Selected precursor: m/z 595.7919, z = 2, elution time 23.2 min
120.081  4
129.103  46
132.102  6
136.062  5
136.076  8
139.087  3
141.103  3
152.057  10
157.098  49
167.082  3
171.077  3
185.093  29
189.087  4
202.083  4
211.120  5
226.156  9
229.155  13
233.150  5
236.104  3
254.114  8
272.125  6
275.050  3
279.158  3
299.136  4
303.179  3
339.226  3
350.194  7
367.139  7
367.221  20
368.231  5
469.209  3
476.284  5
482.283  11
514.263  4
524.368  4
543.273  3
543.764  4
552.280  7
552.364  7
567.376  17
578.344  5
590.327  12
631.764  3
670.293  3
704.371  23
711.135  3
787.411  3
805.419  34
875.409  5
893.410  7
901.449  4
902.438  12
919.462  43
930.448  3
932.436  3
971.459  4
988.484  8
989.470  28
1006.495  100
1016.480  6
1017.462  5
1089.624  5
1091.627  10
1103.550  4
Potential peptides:
1. SPSNTNNRSTL, probability 0.99
Formula: C46H79N17O20; Calculated mass: 1189.5687 Da; Explained intensity: 61%; Backbone bonds with an ion: 9 of 10; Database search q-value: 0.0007; From protein: Mineralocorticoid receptor (NR3C2, P08235); Location: 312-322; Protein's organism: Homo sapiens; Precursor neutral mass: 1189.569 Da
Fragment annotation: 1006.50 is y9, 157.10 is a2, 919.46 is y8, 805.42 is y7, 185.09 is b2, 989.47 is y9-NH3, 704.37 is y6, 590.33 is y5, 902.44 is y8-NH3, 254.11 is b3-H2O, 988.48 is y9-H2O, 552.28 is y10(2+), 272.13 is b3, 132.10 is y1, 476.28 is y4, 233.15 is y2, 901.45 is y8-H2O, 299.14 is internal PSN, 1103.55 is y10, 543.76 is y10-NH3(2+), 202.08 is internal SN, 189.09 is internal ST, 167.08 is b2-H2O, 787.41 is y7-H2O, 171.08 is internal ST-H2O, 469.21 is b5-H2O, 543.27 is y10-H2O(2+)

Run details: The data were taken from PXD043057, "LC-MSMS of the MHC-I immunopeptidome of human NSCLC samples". The sample originates from Homo sapiens. Frozen tumor tissue homogenized in CHAPS lysis buffer; MHC I complexes immunoprecipitated with W6/32 antibody beads, acid-eluted, peptides desalted on C18 stage tips; label-free nanoLC-MS/MS (C18, positive mode) on Q Exactive HF or Orbitrap Exploris 480. Sample details: material: lung tumor tissue; clinical group: non-small cell lung carcinoma; extract: MHC class I immunoprecipitation (W6/32), eluted peptides. Proteolytic digestion was not part of the sample preparation.